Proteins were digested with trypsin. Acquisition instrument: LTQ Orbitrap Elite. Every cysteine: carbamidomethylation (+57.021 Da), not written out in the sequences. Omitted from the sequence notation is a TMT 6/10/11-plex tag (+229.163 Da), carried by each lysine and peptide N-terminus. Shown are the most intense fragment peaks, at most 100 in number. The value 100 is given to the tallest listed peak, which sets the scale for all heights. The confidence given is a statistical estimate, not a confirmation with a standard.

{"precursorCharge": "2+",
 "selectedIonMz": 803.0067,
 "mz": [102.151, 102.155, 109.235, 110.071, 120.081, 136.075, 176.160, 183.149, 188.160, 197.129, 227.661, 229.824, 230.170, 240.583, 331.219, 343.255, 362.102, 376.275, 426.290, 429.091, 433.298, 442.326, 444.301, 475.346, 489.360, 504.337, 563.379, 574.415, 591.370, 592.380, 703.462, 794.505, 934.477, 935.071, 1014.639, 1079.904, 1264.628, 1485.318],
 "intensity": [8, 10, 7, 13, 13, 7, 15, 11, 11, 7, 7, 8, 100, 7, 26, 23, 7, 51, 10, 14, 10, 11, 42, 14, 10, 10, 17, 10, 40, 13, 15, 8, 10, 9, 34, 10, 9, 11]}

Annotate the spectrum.
y_1+ = 376.275, y_2+ = 475.346, y_3+ = 574.415, y_4+ = 703.462, y_7+ = 1014.639, b_1+ = 331.219, b_2+ = 444.301, b_3+ = 591.370, b_2-H2O+ = 426.290, a_3+ = 563.379, prec-NH3++ = 794.505, imm F = 120.081, intact tag = 230.170

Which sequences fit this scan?
TLFPLTEVVK
Probability: 0.99